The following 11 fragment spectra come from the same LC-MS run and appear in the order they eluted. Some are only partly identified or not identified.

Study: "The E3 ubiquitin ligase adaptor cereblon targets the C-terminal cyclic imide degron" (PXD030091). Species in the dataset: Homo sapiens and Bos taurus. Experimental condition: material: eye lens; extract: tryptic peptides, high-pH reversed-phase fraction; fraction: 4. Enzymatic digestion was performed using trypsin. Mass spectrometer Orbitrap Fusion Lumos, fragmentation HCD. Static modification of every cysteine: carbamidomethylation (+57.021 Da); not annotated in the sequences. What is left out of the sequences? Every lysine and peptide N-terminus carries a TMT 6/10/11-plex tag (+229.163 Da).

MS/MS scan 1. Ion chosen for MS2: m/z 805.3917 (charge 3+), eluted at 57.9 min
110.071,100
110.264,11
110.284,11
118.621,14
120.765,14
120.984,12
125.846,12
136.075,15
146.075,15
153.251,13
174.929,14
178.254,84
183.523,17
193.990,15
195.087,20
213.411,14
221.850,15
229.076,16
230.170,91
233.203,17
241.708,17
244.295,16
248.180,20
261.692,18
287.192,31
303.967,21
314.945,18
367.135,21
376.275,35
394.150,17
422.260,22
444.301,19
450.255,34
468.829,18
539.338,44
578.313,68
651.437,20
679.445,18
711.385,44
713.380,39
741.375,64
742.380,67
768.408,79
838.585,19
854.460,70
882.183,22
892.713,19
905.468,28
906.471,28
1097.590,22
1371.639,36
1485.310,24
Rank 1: GYQYILECDHHGGDYK as its M+1 isotope
Estimated probability: 0.99
Modifications: only the fixed ones
Calculated monoisotopic mass: 2412.1574 Da
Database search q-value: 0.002
Observed mass: 2413.153 Da (M+1 peak)
Peaks accounted for:
110.071: imm H
230.170: tag ion
768.408: y5
854.460: b5
578.313: b3
742.380: b4 isotope
741.375: b4
539.338: y2
711.385: y4
713.380: a4
1371.639: b9
376.275: y1
450.255: b2
287.192: b1
906.471: y6 isotope
905.468: y6
422.260: a2
367.135: internal HGGD
195.087: internal HG
136.075: imm Y

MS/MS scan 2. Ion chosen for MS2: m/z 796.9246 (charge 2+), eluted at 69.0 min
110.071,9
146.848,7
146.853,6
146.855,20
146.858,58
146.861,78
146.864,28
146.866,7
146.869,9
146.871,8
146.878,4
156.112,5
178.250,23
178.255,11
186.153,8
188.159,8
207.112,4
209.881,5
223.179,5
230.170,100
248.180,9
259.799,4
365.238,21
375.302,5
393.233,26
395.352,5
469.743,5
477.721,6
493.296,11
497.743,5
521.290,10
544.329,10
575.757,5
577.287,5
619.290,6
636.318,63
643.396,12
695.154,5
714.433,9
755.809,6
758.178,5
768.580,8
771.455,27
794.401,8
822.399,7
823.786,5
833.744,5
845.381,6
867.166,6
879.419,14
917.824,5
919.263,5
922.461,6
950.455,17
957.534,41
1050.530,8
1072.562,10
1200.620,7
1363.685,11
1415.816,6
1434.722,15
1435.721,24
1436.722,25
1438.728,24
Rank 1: YQDWGAVD(-h2o)AK
Estimated probability: 0.85
Modifications: dehydration on D8
Calculated monoisotopic mass: 1591.8400 Da
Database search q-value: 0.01
Observed mass: 1591.835 Da
Peaks accounted for:
230.170: tag ion
636.318: b3
957.534: y7
771.455: y6
393.233: b1
365.238: a1
950.455: b6
879.419: b5
643.396: y4
493.296: a2
544.329: y3
521.290: b2
1072.562: y8
714.433: y5
794.401: a4
822.399: b4
1200.620: y9
619.290: b3-NH3
922.461: a6

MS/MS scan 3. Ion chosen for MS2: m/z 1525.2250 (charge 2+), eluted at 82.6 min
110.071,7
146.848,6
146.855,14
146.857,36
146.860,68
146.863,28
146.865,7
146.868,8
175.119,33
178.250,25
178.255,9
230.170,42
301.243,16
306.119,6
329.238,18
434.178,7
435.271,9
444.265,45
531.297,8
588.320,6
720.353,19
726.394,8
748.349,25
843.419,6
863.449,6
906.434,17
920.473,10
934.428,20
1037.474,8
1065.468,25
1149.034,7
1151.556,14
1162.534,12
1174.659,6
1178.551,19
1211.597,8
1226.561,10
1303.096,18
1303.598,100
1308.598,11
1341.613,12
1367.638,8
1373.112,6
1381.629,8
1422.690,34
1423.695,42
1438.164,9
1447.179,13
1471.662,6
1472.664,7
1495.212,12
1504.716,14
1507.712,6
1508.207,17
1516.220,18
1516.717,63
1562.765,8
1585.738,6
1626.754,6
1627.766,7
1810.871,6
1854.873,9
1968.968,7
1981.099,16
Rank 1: VDSGCWMLYERPNYQGHQYFLR as its M+1 isotope
Estimated probability: 0.40
Other contenders: VDSGCWMLYERPN(deam)YQGHQYFLR (0.30); VDSGCWMLYERPNYQ(deam)GHQYFLR (0.25)
Observed mass: 3048.435 Da (M+1 peak)
Peaks accounted for (top candidate):
1303.598: y20^2 isotope
1516.717: precursor-NH3^2 isotope
444.265: b2
230.170: tag ion
1423.695: y11 isotope
1422.690: y11
175.119: y1
748.349: b5
1065.468: b7
934.428: b6
1178.551: b8
720.353: a5
1303.096: y20^2
329.238: b1
1516.220: precursor-NH3^2
906.434: a6
301.243: a1
1341.613: b9
1308.598: y10-NH3
920.473: y7
435.271: y3
531.297: b3
726.394: y5
1211.597: y9
1037.474: a7
1627.766: b11 isotope
110.071: imm H
588.320: b4
863.449: y6
1626.754: b11

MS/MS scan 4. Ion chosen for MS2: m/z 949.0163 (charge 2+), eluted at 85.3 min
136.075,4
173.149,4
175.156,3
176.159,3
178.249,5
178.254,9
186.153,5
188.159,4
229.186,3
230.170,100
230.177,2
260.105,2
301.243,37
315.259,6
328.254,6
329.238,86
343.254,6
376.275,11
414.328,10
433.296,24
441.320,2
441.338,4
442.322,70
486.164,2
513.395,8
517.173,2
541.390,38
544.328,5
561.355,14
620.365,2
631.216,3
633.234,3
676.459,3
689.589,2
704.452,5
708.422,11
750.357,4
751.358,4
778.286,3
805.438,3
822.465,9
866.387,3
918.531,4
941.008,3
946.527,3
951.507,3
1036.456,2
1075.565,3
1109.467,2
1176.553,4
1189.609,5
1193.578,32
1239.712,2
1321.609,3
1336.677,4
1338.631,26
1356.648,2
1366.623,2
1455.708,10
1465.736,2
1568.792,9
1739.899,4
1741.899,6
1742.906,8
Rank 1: VIVYE(-h2o)MENFQGK
Estimated probability: 0.85
Modifications: dehydration on E5
Calculated monoisotopic mass: 1896.0221 Da
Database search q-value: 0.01
Observed mass: 1896.018 Da
Peaks accounted for:
230.170: tag ion
329.238: b1
442.322: b2
541.390: b3
301.243: a1
1193.578: y8
1338.631: y9-H2O
433.296: y2
561.355: y3
708.422: y4
376.275: y1
414.328: a2
1455.708: y10
822.465: y5
1568.792: y11
513.395: a3
1189.609: b8
704.452: b4
544.328: y3-NH3
136.075: imm Y
918.531: a6
1176.553: y8-NH3
1336.677: b9
951.507: y6
805.438: y5-NH3
676.459: a4
946.527: b6
1075.565: b7
1356.648: y9
486.164: internal E(-h2o)MEN

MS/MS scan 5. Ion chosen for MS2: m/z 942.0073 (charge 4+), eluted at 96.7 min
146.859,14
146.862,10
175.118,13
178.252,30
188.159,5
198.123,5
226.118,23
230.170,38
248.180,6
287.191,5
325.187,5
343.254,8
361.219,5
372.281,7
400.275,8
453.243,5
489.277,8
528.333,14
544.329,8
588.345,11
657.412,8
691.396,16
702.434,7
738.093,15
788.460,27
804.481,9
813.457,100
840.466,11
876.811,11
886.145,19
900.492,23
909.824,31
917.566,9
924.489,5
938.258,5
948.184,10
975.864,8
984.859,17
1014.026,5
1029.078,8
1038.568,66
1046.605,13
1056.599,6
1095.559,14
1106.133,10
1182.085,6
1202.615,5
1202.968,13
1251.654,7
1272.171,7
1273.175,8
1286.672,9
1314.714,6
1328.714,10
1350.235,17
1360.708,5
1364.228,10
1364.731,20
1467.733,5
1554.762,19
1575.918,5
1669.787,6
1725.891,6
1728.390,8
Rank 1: GLQYLLEKGDYKDSGD(-h2o)FGAPQPQVQSVR
Estimated probability: 0.70
Other contenders: GLQYLLEKGDYKDS(-h2o)GDFGAPQPQVQSVR (0.15)
Observed mass: 3764.000 Da
Peaks accounted for (top candidate):
813.457: y7
1038.568: y9
230.170: tag ion
909.824: b19^3
788.460: b10^2
226.118: internal PQ
1364.731: b19^2 isotope
886.145: b18^3
1554.762: y15
984.859: b21^3
691.396: b4
528.333: b3
1095.559: y18^2
175.118: y1
1046.605: b7
588.345: y5
1106.133: b13^2
1364.228: b19^2
1328.714: b18^2
804.481: b5
917.566: b6
489.277: y4
544.329: internal EKG
400.275: b2
657.412: internal LEKG
372.281: a2
702.434: b8^2
1669.787: y16
1575.918: b10
924.489: y8-NH3
361.219: y3
1014.026: y17^2
1467.733: y14
198.123: internal PQ-CO
325.187: internal PQV
287.191: b1
453.243: internal QPQV

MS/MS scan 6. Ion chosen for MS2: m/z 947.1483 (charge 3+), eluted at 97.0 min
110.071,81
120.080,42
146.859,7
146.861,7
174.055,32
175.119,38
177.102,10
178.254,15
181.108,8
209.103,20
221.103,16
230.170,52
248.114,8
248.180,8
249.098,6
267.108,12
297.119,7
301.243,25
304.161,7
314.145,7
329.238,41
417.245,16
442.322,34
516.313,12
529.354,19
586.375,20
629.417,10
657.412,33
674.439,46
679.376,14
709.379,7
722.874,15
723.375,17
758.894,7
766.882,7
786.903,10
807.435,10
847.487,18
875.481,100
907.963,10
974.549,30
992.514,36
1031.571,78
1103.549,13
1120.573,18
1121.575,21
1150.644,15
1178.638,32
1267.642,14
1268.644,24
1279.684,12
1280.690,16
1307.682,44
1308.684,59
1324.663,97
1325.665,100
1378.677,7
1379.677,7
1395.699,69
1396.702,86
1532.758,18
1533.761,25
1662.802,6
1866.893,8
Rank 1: VLSGAW(diox)VGFEHAGFQGQQYVLER
Estimated probability: 0.90
Modifications: dioxidation on W6
Calculated monoisotopic mass: 2838.4292 Da
Observed mass: 2838.423 Da
Peaks accounted for:
875.481: b6
1325.665: y11 isotope
1324.663: y11
1396.702: y12 isotope
110.071: imm H
1031.571: b8
1395.699: y12
1308.684: b10 isotope
230.170: tag ion
1307.682: b10
120.080: imm F
329.238: b1
175.119: y1
992.514: y8
442.322: b2
657.412: b5
1178.638: b9
974.549: b7
301.243: a1
1533.761: y13 isotope
1268.644: b21^2
1121.575: y9 isotope
586.375: b4
209.103: internal HA
529.354: b3
1120.573: y9
847.487: a6
1532.758: y13
723.375: b11^2 isotope
417.245: y3
1280.690: a10 isotope
722.874: b11^2
1150.644: a9
1267.642: y10
679.376: y5
1103.549: y9-NH3
1279.684: a10
516.313: y4
267.108: internal EH
629.417: a5
786.903: b13^2
807.435: y6
181.108: internal HA-CO
1379.677: y12-NH3 isotope
1378.677: y12-NH3
314.145: internal QGQ
766.882: y13^2
304.161: y2
249.098: internal EH-H2O

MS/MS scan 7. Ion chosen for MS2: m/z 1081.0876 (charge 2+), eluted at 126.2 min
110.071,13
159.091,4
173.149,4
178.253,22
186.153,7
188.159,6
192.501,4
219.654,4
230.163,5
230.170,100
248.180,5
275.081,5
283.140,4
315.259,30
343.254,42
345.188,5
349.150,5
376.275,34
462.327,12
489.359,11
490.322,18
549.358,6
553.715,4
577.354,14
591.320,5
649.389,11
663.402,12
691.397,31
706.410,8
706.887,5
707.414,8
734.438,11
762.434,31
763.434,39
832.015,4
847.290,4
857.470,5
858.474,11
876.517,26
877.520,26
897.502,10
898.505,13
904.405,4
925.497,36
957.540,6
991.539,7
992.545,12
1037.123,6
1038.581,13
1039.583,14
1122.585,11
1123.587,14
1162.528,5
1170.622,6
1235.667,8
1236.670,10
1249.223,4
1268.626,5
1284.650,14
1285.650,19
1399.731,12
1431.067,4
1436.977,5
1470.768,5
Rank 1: LFSNAYLMDLGGCIK as its M+1 isotope
Estimated probability: 0.99
Modifications: only the fixed ones
Calculated monoisotopic mass: 2159.1525 Da
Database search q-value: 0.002
Observed mass: 2160.161 Da (M+1 peak)
Peaks accounted for:
230.170: tag ion
343.254: b1
763.434: y5
925.497: b6
376.275: y1
762.434: b5
691.397: b4
315.259: a1
877.520: y6 isotope
876.517: y6
1285.650: b9 isotope
490.322: b2
577.354: b3
1039.583: b7 isotope
1123.587: y8 isotope
1284.650: b9
898.505: a6 isotope
1038.581: b7
663.402: a4
992.545: y7 isotope
462.327: a2
489.359: y2
649.389: y3
1122.585: y8
734.438: a5
1236.670: y9 isotope
897.502: a6
1235.667: y9
707.414: y4 isotope
706.410: y4
991.539: y7
549.358: a3
349.150: internal FSN
275.081: internal GGC

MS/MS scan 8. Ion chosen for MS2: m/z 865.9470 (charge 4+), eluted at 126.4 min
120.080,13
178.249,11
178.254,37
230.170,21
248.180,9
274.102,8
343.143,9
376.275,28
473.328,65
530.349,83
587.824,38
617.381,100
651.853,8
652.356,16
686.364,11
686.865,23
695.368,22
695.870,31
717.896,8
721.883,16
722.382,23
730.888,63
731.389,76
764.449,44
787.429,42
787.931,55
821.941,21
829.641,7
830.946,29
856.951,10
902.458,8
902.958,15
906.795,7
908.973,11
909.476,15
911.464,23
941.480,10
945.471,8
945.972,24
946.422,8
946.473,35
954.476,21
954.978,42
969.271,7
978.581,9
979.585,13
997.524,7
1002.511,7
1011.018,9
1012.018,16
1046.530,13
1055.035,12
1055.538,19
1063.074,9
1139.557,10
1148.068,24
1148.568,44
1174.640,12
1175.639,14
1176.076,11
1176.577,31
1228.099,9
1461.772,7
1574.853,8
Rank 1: YRLPSNVDQ(deam)SALSCSLSADGMLTFSGPK
Estimated probability: 0.65
Other contenders: YRLPSN(deam)VDQSALSCSLSADGMLTFSGPK (0.15)
Observed mass: 3459.759 Da
Peaks accounted for (top candidate):
617.381: y4
530.349: y3
731.389: b11^2
473.328: y2
787.931: b12^2
1148.568: b19^2 isotope
764.449: y5
954.978: b15^2
587.824: b8^2
946.473: b15-NH3^2
1176.577: b20^2
695.870: b10^2
376.275: y1
945.972: b15-H2O^2
1148.068: b19^2
686.865: b10-H2O^2
722.382: b11-H2O^2
911.464: b14^2
230.170: tag ion
1055.538: b17^2 isotope
652.356: b9^2
902.958: b14-NH3^2
1175.639: b8 isotope
120.080: imm F
1046.530: b17-NH3^2
1174.640: b8
1055.035: b17^2
1139.557: b19-NH3^2
978.581: y7
274.102: internal SAD
902.458: b14-H2O^2
1574.853: b12
1002.511: b16-H2O^2
1461.772: b11

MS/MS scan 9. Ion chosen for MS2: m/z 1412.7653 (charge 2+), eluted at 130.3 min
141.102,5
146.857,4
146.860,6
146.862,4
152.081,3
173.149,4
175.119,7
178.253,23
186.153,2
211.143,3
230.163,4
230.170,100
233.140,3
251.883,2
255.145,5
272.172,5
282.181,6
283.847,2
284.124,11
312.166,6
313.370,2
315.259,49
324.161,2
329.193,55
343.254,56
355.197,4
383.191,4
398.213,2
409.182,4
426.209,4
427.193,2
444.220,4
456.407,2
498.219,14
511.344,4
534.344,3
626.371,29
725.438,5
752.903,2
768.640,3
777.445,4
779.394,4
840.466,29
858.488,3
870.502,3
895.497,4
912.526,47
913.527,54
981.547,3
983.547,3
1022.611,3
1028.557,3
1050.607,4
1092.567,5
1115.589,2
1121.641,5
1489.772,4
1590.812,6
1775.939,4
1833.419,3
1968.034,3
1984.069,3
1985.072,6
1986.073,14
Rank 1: IPADVDPLAITSSLSSDGVLTVN(deam)GPR
Estimated probability: 0.99
Modifications: deamidation on N23
Calculated monoisotopic mass: 2823.5069 Da
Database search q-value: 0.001
Observed mass: 2823.516 Da
Peaks accounted for:
230.170: tag ion
343.254: b1
329.193: y3
315.259: a1
626.371: b4
840.466: b6
498.219: internal PADVD
284.124: internal PAD
175.119: y1
312.166: y3-NH3
282.181: internal PLA
725.438: b5
255.145: y2-NH3
272.172: y2
1121.641: b9
426.209: y4-H2O
511.344: b3
895.497: y9-H2O
444.220: y4
383.191: internal PADV
1050.607: b8
1968.034: y20-NH3
211.143: internal PL
1022.611: a8
427.193: y4-NH3

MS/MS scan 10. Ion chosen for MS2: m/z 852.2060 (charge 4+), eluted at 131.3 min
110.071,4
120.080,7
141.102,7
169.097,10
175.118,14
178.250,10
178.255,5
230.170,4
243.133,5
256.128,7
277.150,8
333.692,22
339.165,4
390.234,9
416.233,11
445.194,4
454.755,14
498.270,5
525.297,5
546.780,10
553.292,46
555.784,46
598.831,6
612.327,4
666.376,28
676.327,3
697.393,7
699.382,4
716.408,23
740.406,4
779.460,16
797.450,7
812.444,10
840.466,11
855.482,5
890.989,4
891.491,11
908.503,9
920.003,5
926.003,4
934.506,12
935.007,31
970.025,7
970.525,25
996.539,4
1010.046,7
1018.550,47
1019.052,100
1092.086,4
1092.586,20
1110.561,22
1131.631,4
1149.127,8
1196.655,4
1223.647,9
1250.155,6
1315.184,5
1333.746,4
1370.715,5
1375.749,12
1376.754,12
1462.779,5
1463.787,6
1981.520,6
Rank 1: GEHLLESDLFPASTSLSPFYLRPPSFLR
Estimated probability: 0.99
Modifications: only the fixed ones
Calculated monoisotopic mass: 3404.7972 Da
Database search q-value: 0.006
Observed mass: 3404.795 Da
Peaks accounted for:
1019.052: y18^2 isotope
1018.550: y18^2
553.292: b3
555.784: b8^2
666.376: b4
716.408: y6
333.692: b4^2
1110.561: b8
779.460: b5
175.118: y1
454.755: b6^2
934.506: y16^2
1376.754: y11-NH3 isotope
1375.749: y11-NH3
416.233: b2
840.466: y14^2
169.097: internal PA
546.780: b8-H2O^2
390.234: b5^2
1223.647: b9
908.503: b6
277.150: b3^2
120.080: imm F
141.102: internal PA-CO
970.025: y17^2
1010.046: y18-NH3^2
256.128: internal PAS
1463.787: y12-NH3 isotope
1462.779: y12-NH3
855.482: y7-NH3
525.297: a3
498.270: b7^2
243.133: internal LE
1370.715: b10
890.989: y15^2
699.382: y6-NH3
1092.086: y19^2
740.406: y12^2
612.327: b9^2
445.194: internal LESD
110.071: imm H
1131.631: y9-NH3
230.170: tag ion

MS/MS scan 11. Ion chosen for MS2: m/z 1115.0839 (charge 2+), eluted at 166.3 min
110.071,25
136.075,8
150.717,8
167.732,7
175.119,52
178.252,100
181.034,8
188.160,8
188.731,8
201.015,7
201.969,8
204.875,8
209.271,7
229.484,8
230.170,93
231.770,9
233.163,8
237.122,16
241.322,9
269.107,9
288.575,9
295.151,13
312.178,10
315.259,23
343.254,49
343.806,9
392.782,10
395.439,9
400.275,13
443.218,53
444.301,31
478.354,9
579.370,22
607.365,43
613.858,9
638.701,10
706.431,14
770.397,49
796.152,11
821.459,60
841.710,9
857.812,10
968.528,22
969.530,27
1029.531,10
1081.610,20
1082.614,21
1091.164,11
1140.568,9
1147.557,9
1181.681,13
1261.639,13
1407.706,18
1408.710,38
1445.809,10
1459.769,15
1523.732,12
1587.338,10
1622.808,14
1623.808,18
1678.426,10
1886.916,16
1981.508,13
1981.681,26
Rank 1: LTYVDFLVYDVLDMHR as its M+1 isotope
Estimated probability: 0.99
Modifications: only the fixed ones
Calculated monoisotopic mass: 2227.1550 Da
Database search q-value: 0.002
Observed mass: 2228.153 Da (M+1 peak)
Peaks accounted for:
230.170: tag ion
821.459: b5
443.218: y3
175.119: y1
343.254: b1
770.397: y6
607.365: b3
1408.710: y11 isotope
444.301: b2
969.530: b6 isotope
110.071: imm H
315.259: a1
968.528: b6
579.370: a3
1082.614: b7 isotope
1081.610: b7
1407.706: y11
706.431: b4
295.151: y2-NH3
312.178: y2
1147.557: y9
269.107: internal MH
136.075: imm Y